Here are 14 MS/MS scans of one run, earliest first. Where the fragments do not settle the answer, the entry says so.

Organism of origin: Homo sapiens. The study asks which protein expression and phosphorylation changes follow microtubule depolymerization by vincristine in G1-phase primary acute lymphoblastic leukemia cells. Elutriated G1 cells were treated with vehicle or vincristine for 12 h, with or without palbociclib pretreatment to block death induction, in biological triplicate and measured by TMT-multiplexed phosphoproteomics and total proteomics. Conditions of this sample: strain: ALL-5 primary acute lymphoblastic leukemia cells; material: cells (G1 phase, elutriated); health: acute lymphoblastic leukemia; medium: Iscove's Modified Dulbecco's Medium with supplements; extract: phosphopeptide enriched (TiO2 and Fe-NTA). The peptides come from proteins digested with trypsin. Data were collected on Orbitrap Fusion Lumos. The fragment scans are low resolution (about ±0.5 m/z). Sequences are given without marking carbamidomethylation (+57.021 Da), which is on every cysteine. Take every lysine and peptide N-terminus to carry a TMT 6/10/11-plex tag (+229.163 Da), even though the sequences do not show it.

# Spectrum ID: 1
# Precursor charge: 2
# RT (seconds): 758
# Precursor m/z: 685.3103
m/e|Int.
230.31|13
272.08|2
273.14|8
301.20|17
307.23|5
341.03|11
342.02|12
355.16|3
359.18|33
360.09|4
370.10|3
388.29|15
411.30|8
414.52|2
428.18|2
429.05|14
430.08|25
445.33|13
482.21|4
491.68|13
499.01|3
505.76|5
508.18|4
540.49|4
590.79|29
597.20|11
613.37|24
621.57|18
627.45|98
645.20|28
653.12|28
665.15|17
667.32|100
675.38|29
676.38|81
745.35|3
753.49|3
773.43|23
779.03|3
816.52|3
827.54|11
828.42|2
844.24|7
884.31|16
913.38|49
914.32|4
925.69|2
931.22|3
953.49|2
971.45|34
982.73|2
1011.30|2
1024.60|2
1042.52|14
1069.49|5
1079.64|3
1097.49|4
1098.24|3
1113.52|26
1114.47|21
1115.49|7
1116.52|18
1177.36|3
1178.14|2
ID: ASGPACAS(+79.97)PSR
Reliability: 98%
Elemental formula: C49[13C]4H90N16[15N]O21PS
Precursor error: +0.0 ppm
Identified fragments: b1 (301.20), y3 (359.18), y3 isotope (360.09), b2 (388.29), y4-H3PO4 (428.18), b3 (445.33), y9^2 (491.68), y4-H2O (508.18), y5 (597.20), b5 (613.37), prec-H2O^2 (676.38), b6 (773.43), a7 (816.52), y8-H3PO4 (827.54), y9-H3PO4 (884.31), b8-H3PO4 (913.38), b8-H3PO4 isotope (914.32), y10-H3PO4 (971.45), b8 (1011.30), y10 (1069.49), b10-H3PO4 (1097.49)

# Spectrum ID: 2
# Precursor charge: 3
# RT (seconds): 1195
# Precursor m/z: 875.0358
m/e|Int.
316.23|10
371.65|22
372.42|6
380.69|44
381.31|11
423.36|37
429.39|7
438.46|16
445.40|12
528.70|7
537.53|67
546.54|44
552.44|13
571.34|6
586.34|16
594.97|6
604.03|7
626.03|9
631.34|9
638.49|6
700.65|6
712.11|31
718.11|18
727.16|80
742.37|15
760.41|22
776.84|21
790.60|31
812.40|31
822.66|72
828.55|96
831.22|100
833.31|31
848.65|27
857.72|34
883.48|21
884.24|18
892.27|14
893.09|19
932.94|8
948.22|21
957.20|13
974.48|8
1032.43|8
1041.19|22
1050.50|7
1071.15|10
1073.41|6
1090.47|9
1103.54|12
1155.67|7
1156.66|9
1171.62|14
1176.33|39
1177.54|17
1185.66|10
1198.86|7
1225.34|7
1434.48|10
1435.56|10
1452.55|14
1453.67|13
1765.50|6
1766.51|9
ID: RIACDEEFSDS(+79.97)EDEGEGGRR
Reliability: 95%
Elemental formula: C98[13C]4H161N31[15N]O45PS
Precursor error: -0.0 ppm
Identified fragments: y6^2 (316.23), y7^2 (380.69), b5^2 (423.36), y8^2 (438.46), y4 (445.40), y10-H3PO4^2 (537.53), b7^2 or b3-H2O (552.44), y10^2 (586.34), y11-H3PO4^2 (594.97), b8^2 (626.03), y6 (631.34), y12-H3PO4^2 (638.49), y13-H3PO4^2 (712.11), b10-H2O^2 (718.11), b10^2 (727.16), y7-H2O (742.37), y7 (760.41), b13-H3PO4^2 (883.48), b14-H3PO4^2 (948.22), b6 (974.48), b16-H3PO4^2 (1041.19), y10-H3PO4 (1073.41), b7 (1103.54), y10 (1171.62), b19-H3PO4^2 (1176.33), b19^2 (1225.34), b10 (1452.55), b10 isotope (1453.67)

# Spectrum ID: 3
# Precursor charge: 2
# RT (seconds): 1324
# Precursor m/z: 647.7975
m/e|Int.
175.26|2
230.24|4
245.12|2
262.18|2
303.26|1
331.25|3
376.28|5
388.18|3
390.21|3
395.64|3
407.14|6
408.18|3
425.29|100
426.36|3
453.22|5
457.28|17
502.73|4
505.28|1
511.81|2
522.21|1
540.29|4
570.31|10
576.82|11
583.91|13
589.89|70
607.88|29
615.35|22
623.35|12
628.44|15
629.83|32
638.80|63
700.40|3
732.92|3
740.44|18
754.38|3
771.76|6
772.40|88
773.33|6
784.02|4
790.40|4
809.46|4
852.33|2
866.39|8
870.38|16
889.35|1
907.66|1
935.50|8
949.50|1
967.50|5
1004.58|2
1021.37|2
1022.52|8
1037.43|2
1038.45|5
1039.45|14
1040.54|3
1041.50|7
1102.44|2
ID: TGS(+79.97)LSDYSR
Reliability: 98%
Elemental formula: C48[13C]4H85N13[15N]O22P
Precursor error: -0.0 ppm
Identified fragments: y1 (175.26), y2-NH3 (245.12), y2 (262.18), a1 (303.26), b1 (331.25), b2 (388.18), y3 (425.29), y3 isotope (426.36), b3-H3PO4 (457.28), y4 (540.29), b4-H3PO4 (570.31), prec-H2O^2 (638.80), y6 (740.44), b6-H3PO4 (772.40), b6-H3PO4 isotope (773.33), y7-H3PO4 (809.46), y8-H3PO4 (866.39), b6 (870.38), b7-H3PO4 (935.50), b8-H3PO4 (1022.52), b8-H2O (1102.44)

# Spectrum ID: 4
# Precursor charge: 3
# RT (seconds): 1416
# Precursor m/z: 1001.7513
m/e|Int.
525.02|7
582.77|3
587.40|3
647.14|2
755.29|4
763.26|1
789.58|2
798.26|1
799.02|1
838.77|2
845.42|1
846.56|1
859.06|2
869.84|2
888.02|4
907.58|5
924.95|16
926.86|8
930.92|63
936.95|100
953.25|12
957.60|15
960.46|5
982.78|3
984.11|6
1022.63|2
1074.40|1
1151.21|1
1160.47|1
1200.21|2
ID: ELDEEDNS(+79.97)S(+79.97)SSEEDRESTAQK
Reliability: 20%
Other candidates: ELDEEDNSS(+79.97)S(+79.97)SEEDRESTAQK - 20%; ELDEEDNS(+79.97)SS(+79.97)SEEDRESTAQK - 15%; ELDEEDNSS(+79.97)SS(+79.97)EEDRESTAQK - 15%
Identified fragments for the first candidate: y7^2 (525.02), b3 (587.40), y11^2 (755.29), b6 (960.46)

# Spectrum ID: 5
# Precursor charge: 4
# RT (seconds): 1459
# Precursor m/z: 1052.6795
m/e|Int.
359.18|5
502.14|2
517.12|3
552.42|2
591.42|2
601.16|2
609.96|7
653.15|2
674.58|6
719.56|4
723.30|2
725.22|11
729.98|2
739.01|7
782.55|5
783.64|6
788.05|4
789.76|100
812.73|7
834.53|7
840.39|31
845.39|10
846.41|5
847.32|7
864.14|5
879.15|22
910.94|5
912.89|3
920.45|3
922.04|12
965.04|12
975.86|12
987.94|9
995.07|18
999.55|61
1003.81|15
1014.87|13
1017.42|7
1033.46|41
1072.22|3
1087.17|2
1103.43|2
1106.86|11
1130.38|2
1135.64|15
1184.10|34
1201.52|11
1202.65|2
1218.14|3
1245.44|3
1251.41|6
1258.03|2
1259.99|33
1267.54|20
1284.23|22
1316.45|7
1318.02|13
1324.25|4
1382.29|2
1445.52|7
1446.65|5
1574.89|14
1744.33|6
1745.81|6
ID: NSCQDS(+79.97)EADEETS(+79.97)PGFDEQEDGSSSQTANKPSR
Reliability: 90%
Other candidates: NSCQDS(+79.97)EADEET(+79.97)SPGFDEQEDGSSSQTANKPSR - 5%
Elemental formula: C155[13C]8H255N45[15N]2O77P2S
Precursor error: +0.0 ppm
Identified fragments for the first candidate: y7^2 (502.14), b3 (591.42), y10^2 (653.15), b4 (719.56), y12^2 (725.22), y13^2 (782.55), y20^3 (789.76), b5 (834.53), y21^3 (845.39), y14^2 (847.32), y22^3 (879.15), y23^3 or b13^2 (922.04), y24^3 (965.04), y16^2 (975.86), y17^2 (1033.46), y18^2 (1106.86), b8 (1201.52), b8 isotope (1202.65), y21-H3PO4^2 (1218.14), y31^3 (1259.99), y21^2 (1267.54), b9 (1316.45), y22^2 (1318.02), y23^2 (1382.29), b10 (1445.52), b11 (1574.89)

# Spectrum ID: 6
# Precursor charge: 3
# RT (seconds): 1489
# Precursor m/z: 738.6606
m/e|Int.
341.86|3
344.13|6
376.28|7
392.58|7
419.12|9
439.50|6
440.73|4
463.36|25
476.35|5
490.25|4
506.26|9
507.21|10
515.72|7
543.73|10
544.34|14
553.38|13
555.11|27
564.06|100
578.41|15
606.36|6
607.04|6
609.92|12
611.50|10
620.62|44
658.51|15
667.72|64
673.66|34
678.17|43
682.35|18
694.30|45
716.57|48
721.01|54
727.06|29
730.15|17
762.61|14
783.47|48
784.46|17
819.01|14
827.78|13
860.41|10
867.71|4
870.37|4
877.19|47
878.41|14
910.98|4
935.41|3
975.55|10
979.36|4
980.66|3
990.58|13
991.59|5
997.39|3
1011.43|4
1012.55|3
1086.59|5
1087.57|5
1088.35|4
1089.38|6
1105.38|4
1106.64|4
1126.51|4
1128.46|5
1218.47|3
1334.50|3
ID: EGHETPMDIDS(+79.97)DDSK
Reliability: 95%
Elemental formula: C82[13C]8H143N20[15N]2O38PS
Precursor error: -0.1 ppm
Identified fragments: b4^2 (341.86), y1 (376.28), y6-H3PO4^2 (439.50), y2 (463.36), b7^2 (506.26), b3 (553.38), b8-H2O^2 (555.11), b8^2 (564.06), y3 (578.41), b9-H2O^2 (611.50), b9^2 (620.62), y9^2 (667.72), b10^2 (678.17), b4 (682.35), y10^2 (716.57), b5 (783.47), b5 isotope (784.46), b12^2 (819.01), b13-H3PO4^2 (827.78), y5 (860.41), b14-H2O^2 (910.98), y6 (975.55), y7-H3PO4 (990.58), y7-H3PO4 isotope (991.59), b7 (1011.43), b7 isotope (1012.55), b8 (1126.51), y9 (1334.50)

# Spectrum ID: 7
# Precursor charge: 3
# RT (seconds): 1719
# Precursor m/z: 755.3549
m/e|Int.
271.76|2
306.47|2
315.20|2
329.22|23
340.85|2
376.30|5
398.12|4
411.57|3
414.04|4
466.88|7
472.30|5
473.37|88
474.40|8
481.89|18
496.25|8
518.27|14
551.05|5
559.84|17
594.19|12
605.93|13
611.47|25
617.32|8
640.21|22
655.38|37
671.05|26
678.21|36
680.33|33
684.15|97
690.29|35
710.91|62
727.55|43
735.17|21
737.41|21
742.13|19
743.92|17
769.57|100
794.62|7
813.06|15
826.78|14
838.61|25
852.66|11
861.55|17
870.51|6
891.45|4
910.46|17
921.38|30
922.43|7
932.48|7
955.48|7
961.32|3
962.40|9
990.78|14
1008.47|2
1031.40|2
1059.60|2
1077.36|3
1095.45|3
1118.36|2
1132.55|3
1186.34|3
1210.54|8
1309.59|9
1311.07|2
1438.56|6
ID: AEQS(+79.97)PVSSDVEVSS(+79.97)PK
Reliability: 98%
Elemental formula: C84[13C]8H154N20[15N]2O39P2
Precursor error: +0.0 ppm
Identified fragments: y3-H3PO4^2 (271.76), y4-H3PO4^2 (315.20), y1 (376.30), y2 (473.37), y2 isotope (474.40), b9^2 (605.93), y3 (640.21), b10^2 (655.38), b11-H3PO4^2 (671.05), b11-H2O^2 (710.91), y4 (727.55), b12^2 (769.57), b13^2 (813.06), b7-H3PO4 (910.46), b6 (921.38), b6 isotope (922.43), y6 (955.48), b7 (1008.47), b8 (1095.45), b9 (1210.54), b10 (1309.59), b11 (1438.56)

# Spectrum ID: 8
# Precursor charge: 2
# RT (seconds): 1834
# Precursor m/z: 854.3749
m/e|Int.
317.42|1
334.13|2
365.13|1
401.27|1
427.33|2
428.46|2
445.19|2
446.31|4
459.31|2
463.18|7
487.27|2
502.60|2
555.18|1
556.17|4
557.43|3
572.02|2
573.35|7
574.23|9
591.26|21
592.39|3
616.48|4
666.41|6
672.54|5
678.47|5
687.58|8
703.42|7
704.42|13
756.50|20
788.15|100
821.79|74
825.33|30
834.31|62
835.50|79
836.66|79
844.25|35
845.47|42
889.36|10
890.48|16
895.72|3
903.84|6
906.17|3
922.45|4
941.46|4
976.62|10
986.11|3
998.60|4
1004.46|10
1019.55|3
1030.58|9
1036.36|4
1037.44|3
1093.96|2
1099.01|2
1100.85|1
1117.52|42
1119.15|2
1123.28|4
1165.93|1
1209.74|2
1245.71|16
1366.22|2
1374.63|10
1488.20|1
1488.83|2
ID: SS(+79.97)TSFANIQENSN
Reliability: 65%
Other candidates: SSTS(+79.97)FANIQENSN - 15%; SST(+79.97)SFANIQENSN - 15%; S(+79.97)STSFANIQENSN - 5%
Identified fragments for the first candidate: y3 (334.13), y4-H2O (445.19), y4-NH3 (446.31), y4 (463.18), b3-H3PO4 (487.27), y5-H2O (573.35), b4-H3PO4 or y5-NH3 (574.23), y5 (591.26), y5 isotope (592.39), y6 (704.42), prec-H2O^2 (845.47), y8 (889.36), b6 (890.48), b7 (1004.46), b8-H3PO4 (1019.55), y9 (1036.36), y9 isotope (1037.44), b8 (1117.52), b9 (1245.71), b10 (1374.63)

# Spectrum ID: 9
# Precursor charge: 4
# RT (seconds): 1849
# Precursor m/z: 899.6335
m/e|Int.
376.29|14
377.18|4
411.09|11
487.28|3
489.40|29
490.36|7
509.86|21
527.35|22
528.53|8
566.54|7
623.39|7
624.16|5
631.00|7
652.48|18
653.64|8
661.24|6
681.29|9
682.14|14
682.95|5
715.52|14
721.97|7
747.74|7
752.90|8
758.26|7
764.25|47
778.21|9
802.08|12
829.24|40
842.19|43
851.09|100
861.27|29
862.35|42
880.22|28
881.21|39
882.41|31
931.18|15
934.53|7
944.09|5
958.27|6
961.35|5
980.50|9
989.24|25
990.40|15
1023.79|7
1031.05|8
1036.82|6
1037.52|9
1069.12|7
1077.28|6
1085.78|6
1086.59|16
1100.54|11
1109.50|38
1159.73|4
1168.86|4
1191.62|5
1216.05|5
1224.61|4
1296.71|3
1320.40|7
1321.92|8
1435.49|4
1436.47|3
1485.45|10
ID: GEADDEDDDEDGQDNQGTVTEGSS(+79.97)PAYLK
Reliability: 80%
Other candidates: GEADDEDDDEDGQDNQGTVTEGS(+79.97)SPAYLK - 15%
Identified fragments for the first candidate: y1 (376.29), y1 isotope (377.18), y5^2 (411.09), b3 (487.28), y2 (489.40), y2 isotope (490.36), y8^2 (566.54), y9^2 (631.00), y3 (652.48), y3 isotope (653.64), y10^2 (681.29), y11-H3PO4^2 (682.14), y15^2 (931.18), b7 (961.35), b16-H2O^2 (980.50), b20-H2O^2 (1159.73), b9 (1191.62), b10 (1320.40), b11 (1435.49), b11 isotope (1436.47)

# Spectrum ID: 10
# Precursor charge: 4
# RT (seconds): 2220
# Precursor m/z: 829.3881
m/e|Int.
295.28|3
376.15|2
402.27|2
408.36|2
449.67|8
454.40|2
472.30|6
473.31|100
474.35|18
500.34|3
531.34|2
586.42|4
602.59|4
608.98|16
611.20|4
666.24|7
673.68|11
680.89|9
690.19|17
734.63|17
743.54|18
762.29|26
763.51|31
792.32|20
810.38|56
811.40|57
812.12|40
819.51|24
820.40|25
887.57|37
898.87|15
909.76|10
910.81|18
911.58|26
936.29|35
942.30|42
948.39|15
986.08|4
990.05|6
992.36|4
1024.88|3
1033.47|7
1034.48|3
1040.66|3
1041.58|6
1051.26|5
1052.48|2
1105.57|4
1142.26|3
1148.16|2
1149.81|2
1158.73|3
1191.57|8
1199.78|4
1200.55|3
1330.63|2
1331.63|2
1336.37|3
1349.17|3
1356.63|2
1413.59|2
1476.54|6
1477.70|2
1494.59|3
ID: TASIS(+79.97)SS(+79.97)PSEGTPTVGSYGCTPQSLPK
Reliability: 25%
Other candidates: TASISS(+79.97)S(+79.97)PSEGTPTVGSYGCTPQSLPK - 15%; TASISSS(+79.97)PS(+79.97)EGTPTVGSYGCTPQSLPK - 15%; TASIS(+79.97)SSPS(+79.97)EGTPTVGSYGCTPQSLPK - 5%
Identified fragments for the first candidate: y2 (473.31), y2 isotope (474.35), y3 (586.42), b4 (602.59), y9^2 (608.98), y4 (673.68), y13^2 (812.12), b15-H2O^2 (887.57), y6 (898.87), y17^2 (990.05), b20-H2O^2 (1149.81), b20^2 (1158.73), y9-NH3 (1199.78), b12 (1494.59)

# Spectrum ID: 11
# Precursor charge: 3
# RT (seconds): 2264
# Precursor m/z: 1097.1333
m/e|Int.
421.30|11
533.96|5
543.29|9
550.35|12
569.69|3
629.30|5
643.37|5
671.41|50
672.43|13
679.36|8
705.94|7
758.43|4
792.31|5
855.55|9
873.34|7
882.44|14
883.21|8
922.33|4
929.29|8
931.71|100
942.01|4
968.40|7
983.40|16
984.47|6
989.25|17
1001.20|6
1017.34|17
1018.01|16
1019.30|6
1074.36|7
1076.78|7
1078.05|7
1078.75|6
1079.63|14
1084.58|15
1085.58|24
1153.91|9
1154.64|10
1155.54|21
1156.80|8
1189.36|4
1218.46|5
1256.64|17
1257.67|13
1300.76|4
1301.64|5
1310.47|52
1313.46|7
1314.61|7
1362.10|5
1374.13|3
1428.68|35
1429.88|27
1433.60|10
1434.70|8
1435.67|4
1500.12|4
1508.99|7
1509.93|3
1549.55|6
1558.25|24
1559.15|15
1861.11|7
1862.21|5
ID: AGGGAQPSQTATGDPSDEDEDS(+79.97)DLEEFVR
Reliability: 98%
Elemental formula: C128[13C]4H203N35[15N]O60P
Precursor error: -0.1 ppm
Identified fragments: y3 (421.30), b5 (543.29), y4 (550.35), a6 (643.37), b6 (671.41), b6 isotope (672.43), y5 (679.36), b14-H2O^2 (705.94), y6 (792.31), b8 or b17-H2O^2 (855.55), y15-H3PO4^2 (882.44), y15-H2O^2 (922.33), y15^2 (931.71), y17-H3PO4^2 (968.40), b9 (983.40), b9 isotope (984.47), y16^2 (989.25), y17^2 (1017.34), y8 (1074.36), b10 (1084.58), y20^2 (1153.91), b11 (1155.54), y9 (1189.36), y21^2 (1218.46), b12 (1256.64), b12 isotope (1257.67), y23^2 (1310.47), y24^2 (1374.13), b14 (1428.68), b14 isotope (1429.88), y11 (1433.60), y11 isotope (1434.70), b28^2 (1558.25)

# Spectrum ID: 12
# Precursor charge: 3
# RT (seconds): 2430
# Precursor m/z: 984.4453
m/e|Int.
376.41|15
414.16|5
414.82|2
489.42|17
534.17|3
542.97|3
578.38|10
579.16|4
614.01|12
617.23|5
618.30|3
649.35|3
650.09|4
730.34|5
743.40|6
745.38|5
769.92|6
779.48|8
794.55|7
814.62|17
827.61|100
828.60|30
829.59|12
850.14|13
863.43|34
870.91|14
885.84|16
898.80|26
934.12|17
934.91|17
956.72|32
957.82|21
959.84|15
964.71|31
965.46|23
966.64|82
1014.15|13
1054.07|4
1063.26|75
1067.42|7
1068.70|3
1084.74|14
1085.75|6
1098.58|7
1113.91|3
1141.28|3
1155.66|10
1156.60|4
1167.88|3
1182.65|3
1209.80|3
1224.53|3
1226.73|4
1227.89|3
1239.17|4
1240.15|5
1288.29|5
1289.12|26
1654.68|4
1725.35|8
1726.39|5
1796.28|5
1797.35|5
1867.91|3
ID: SDVEES(+79.97)DSS(+79.97)EEAAAAQEPLQLK
Reliability: 25%
Other candidates: SDVEES(+79.97)DS(+79.97)SEEAAAAQEPLQLK - 20%; S(+79.97)DVEESDSS(+79.97)EEAAAAQEPLQLK - 15%; SDVEESDS(+79.97)S(+79.97)EEAAAAQEPLQLK - 15%
Identified fragments for the first candidate: y1 (376.41), y2 (489.42), y7^2 (542.97), y8^2 (578.38), y9^2 (614.01), b11-H3PO4^2 (743.40), y5 (827.61), y5 isotope (828.60), b14-H3PO4^2 (850.14), b13^2 (863.43), b15-H3PO4^2 (885.84), b14^2 (898.80), y6 (956.72), y6 isotope (957.82), b17-H3PO4^2 (1014.15), b17-H2O^2 (1054.07), b17^2 (1063.26), y7 (1084.74), y7 isotope (1085.75), y8 (1155.66), y8 isotope (1156.60), y9-NH3 (1209.80), y9 (1226.73), y9 isotope (1227.89), b12 (1654.68)

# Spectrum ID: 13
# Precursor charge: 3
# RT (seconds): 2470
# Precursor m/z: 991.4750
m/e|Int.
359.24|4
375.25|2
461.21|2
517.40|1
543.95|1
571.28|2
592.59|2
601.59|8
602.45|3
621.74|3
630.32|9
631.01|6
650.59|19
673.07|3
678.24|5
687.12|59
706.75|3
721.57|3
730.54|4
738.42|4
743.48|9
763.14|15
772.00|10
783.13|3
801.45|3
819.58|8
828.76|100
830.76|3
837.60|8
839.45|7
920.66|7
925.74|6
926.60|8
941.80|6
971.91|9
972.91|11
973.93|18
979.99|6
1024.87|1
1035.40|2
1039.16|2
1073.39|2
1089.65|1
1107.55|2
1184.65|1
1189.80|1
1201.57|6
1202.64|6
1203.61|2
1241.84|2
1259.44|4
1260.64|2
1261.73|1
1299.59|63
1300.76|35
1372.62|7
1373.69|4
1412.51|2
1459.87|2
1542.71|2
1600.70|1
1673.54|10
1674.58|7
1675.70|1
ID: EPTSVSENEGISTIPS(+79.97)PVTS(+79.97)PVLSR
Reliability: 95%
Elemental formula: C118[13C]4H205N30[15N]O50P2
Precursor error: +0.0 ppm
Identified fragments: b1 (359.24), y3 (375.25), y5 (571.28), b10^2 (630.32), y11^2 (650.59), b11^2 (687.12), y12^2 (706.75), b12^2 (730.54), y6 (738.42), b5 (743.48), b13-H2O^2 (772.00), b14-H2O^2 (828.76), b14^2 (837.60), y7 (839.45), b16-H3PO4^2 (920.66), y11 (1299.59), y11 isotope (1300.76), b11 (1372.62), b11 isotope (1373.69), y14 (1600.70)

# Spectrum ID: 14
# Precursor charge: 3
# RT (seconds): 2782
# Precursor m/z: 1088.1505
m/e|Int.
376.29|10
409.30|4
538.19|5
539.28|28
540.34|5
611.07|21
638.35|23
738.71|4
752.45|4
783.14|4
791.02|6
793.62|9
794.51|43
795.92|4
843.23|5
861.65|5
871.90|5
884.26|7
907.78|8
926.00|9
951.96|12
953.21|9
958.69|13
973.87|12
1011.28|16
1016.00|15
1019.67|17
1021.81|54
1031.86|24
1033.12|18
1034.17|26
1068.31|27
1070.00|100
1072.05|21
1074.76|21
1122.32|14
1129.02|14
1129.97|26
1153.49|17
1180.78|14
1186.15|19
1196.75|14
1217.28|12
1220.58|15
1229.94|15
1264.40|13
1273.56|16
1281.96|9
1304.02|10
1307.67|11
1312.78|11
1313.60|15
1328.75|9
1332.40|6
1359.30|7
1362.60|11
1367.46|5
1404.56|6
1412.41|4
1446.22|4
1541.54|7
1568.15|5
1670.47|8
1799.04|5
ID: AAYGDLS(+79.97)S(+79.97)EEEEENEPESLGVVYK
Reliability: 50%
Other candidates: AAY(+79.97)GDLS(+79.97)SEEEEENEPESLGVVYK - 20%; AAY(+79.97)GDLSS(+79.97)EEEEENEPESLGVVYK - 15%
Identified fragments for the first candidate: y1 (376.29), y2 (539.28), y2 isotope (540.34), y9^2 (611.07), y3 (638.35), y5 (794.51), y13^2 (861.65), y14^2 (926.00), b15^2 (1021.81), b16^2 (1070.00), b19-H3PO4^2 (1186.15), y9 (1220.58), b21-H3PO4^2 (1264.40), b21-H2O^2 (1304.02), b22^2 (1362.60), b10 (1412.41), y22^2 (1446.22), b11 (1541.54), b12 (1670.47)